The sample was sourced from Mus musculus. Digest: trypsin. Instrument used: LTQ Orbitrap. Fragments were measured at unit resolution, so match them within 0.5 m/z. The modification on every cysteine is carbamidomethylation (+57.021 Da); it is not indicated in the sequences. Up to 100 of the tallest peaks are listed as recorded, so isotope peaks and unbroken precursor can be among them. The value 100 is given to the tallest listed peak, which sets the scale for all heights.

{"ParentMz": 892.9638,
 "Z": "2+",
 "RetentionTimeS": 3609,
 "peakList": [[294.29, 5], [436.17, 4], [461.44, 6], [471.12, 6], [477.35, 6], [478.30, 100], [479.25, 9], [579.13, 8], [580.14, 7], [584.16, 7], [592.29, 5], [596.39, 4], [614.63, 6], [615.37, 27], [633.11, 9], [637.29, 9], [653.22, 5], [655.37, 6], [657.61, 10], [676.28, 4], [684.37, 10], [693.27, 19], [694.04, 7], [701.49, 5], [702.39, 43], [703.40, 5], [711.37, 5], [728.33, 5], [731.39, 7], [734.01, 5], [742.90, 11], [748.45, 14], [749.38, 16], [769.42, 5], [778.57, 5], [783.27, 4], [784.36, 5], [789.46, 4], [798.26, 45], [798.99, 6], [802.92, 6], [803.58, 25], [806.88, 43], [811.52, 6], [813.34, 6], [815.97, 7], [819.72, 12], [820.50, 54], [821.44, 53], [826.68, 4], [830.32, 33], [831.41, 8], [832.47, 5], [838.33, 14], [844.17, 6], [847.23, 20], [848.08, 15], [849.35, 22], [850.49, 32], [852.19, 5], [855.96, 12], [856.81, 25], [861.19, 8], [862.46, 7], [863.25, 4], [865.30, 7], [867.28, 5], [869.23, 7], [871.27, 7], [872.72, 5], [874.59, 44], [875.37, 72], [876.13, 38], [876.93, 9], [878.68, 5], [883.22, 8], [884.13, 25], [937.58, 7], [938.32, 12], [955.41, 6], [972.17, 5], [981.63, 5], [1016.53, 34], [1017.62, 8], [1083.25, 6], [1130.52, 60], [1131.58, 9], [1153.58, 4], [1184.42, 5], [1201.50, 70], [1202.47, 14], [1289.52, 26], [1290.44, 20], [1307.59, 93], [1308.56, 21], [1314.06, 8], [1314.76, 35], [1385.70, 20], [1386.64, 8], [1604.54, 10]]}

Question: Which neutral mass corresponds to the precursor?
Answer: 1783.913 Da; that is (m/z − 1.00728) times 2.

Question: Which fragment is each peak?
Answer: y2+ at 294.29, y4+ at 478.30, y5+ at 615.37, y6+ at 702.39, y7+ at 830.32, y8+ at 1016.53, y9+ at 1130.52, y10+ at 1201.50, y11+ at 1314.76, y12+ at 1385.70, y12++ at 693.27, y13++ at 742.90, y14++ at 806.88, b5+ at 471.12, b6+ at 584.16, b7+ at 655.37, b8+ at 769.42, b9+ at 955.41, b12+ at 1307.59, y7-NH3+ at 813.34, b7-H2O+ at 637.29, b9-H2O+ at 937.58, b11-NH3+ at 1153.58, b12-H2O+ at 1289.52, y6-H2O+ or y12-H2O++ at 684.37, p-H2O++ at 884.13, y4+ 13C at 479.25, y6+ 13C at 703.40, y7+ 13C at 831.41, y8+ 13C at 1017.62, y9+ 13C at 1131.58, y10+ 13C at 1202.47, b12-H2O+ 13C at 1290.44, b12+ 13C at 1308.56

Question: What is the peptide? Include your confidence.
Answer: GDQVALANWQSHPSLR[Label:13C(6)]
Confidence in the match: 99%

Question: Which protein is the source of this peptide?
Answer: Translation initiation factor eIF2B subunit delta (Eif2b4, Q61749), residues 469 to 484.

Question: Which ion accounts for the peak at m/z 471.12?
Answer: For m/z 471.12, the assignment is b5+: the first 5 residues (GDQVA), charge 1+.